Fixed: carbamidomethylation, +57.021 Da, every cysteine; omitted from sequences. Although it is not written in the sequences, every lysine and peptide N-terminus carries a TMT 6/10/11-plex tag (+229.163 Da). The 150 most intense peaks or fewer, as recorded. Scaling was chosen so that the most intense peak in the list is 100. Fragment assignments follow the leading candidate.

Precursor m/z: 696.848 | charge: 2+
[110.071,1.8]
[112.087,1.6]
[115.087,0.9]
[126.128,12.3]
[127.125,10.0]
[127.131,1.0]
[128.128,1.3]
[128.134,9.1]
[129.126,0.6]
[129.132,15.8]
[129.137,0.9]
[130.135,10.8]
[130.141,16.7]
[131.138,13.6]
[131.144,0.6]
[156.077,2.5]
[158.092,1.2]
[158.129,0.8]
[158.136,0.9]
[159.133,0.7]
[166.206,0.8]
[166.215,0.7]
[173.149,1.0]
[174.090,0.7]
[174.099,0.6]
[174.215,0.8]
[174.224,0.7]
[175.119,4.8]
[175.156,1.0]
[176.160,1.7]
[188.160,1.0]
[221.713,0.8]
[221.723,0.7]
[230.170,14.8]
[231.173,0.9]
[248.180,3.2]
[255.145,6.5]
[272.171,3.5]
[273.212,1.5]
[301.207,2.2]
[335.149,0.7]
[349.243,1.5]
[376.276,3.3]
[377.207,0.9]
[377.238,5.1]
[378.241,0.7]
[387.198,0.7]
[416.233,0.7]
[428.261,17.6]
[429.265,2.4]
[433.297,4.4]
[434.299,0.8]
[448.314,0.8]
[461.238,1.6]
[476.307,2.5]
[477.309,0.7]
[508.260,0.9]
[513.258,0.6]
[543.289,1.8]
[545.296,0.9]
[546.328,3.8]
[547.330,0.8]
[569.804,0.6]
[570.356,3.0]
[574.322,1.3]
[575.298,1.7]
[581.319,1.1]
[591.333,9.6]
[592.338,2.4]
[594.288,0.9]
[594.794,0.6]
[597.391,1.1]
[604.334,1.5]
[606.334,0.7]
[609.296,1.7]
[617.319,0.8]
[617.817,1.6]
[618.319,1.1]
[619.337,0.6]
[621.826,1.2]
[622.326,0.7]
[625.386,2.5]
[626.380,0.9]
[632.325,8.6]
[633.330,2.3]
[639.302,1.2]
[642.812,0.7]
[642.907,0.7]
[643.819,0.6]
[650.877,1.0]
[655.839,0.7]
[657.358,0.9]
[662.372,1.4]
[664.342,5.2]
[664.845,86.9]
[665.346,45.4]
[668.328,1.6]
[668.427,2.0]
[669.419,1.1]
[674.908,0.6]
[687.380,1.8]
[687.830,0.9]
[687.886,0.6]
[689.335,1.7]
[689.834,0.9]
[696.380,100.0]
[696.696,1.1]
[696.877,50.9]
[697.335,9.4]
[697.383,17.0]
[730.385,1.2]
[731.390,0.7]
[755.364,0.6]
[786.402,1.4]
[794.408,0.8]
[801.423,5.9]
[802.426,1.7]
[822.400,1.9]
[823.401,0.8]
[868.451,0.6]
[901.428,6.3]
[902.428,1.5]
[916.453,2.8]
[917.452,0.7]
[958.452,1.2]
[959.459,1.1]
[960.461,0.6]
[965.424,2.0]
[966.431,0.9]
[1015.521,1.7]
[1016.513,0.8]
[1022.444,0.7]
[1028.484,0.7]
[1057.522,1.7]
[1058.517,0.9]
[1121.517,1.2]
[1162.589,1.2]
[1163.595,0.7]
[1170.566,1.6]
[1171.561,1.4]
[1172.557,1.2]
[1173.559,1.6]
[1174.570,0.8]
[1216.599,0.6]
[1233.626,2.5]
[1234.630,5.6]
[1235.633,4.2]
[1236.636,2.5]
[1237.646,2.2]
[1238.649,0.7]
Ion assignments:
112.087 → immonium R-NH3
126.128 → tag reporter
127.125 → tag reporter
127.131 → tag reporter
128.128 → tag reporter
128.134 → tag reporter
129.126 → tag reporter
129.132 → tag reporter
129.137 → tag reporter
130.135 → tag reporter
130.141 → tag reporter
131.138 → tag reporter
131.144 → tag reporter
158.092 → y(1)-NH3
175.119 → y(1)
230.170 → cleaved tag
231.173 → cleaved tag isotope
255.145 → y(2)-NH3
272.171 → y(2)
273.212 → a(1)
301.207 → b(1)
428.261 → y(4)
429.265 → y(4) isotope
461.238 → b(2)
543.289 → y(5)
546.328 → a(3)
547.330 → a(3) isotope
574.322 → b(3)
657.358 → b(4)-CH4SO
664.845 → p-CH4SO(2+)
665.346 → p-CH4SO(2+) isotope
755.364 → y(7)-CH4SO
786.402 → b(5)-CH4SO
868.451 → y(8)-CH4SO
901.428 → b(6)-CH4SO
902.428 → b(6)-CH4SO isotope
958.452 → b(7)-CH4SO
959.459 → b(7)-CH4SO isotope
960.461 → b(7)-CH4SO 2nd isotope
965.424 → b(6)
966.431 → b(6) isotope
1022.444 → b(7)
1028.484 → y(9)-CH4SO
1057.522 → b(8)-CH4SO
1058.517 → b(8)-CH4SO isotope
1121.517 → b(8)
Candidate: ACIM(ox)EDGVPR
Posterior probability: 99%
Alternative assignments: nothing close
Mods: oxidation on M4 | Monoisotopic mass: 1391.6740 Da | Explained intensity: 48% | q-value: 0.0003 | Protein's organism: Oceanidesulfovibrio marinus | Neutral mass: 1391.681 Da

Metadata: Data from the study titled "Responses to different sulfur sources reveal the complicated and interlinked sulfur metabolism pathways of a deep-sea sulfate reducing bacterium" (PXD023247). The origin of the sample is Oceanidesulfovibrio marinus. Recorded for this sample: run type: fraction series; strain: CS1; material: cells. Proteolysis was carried out with trypsin. How were the spectra acquired? On Q Exactive Plus, using HCD.